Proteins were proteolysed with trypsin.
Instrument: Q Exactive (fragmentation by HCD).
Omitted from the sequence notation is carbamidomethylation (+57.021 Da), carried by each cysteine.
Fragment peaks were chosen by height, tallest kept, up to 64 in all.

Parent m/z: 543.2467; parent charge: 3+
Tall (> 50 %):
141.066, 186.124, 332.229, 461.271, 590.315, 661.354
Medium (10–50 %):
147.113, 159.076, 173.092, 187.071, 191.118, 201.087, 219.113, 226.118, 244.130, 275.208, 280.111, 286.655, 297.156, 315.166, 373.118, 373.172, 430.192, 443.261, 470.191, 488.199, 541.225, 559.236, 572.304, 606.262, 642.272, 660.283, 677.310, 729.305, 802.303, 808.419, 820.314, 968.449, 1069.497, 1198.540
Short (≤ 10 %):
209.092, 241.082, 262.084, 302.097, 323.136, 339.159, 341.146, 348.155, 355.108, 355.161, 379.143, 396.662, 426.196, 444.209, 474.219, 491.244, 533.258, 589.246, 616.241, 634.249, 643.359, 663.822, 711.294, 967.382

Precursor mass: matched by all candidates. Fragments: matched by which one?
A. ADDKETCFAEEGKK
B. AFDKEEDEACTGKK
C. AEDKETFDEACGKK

Answer: A
b and y ions with a match: 18 for A, 5 for B and 5 for C.

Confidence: secure
Marked peaks: {"147.113": "y1", "275.208": "y2", "332.229": "y3", "461.271": "y4", "590.315": "y5", "661.354": "y6", "808.419": "y7", "968.449": "y8", "1069.497": "y9", "1198.540": "y10", "663.822": "y11^2", "187.071": "b2", "302.097": "b3", "430.192": "b4", "559.236": "b5", "660.283": "b6", "820.314": "b7", "967.382": "b8", "443.261": "y4-H2O", "572.304": "y5-H2O", "286.655": "y5-H2O^2", "541.225": "b5-H2O", "642.272": "b6-H2O", "802.303": "b7-H2O", "159.076": "a2", "173.092": "int AE-CO", "186.124": "int GK", "191.118": "int FA-CO", "201.087": "int AE", "219.113": "int FA", "244.130": "int DK", "262.084": "int TC", "297.156": "int EGK-H2O", "315.166": "int EGK", "348.155": "int FAE", "355.161": "int DKE-H2O", "373.172": "int DKE", "379.143": "int CFA", "444.209": "int EEGK", "474.219": "int DKET", "488.199": "int DDKE"}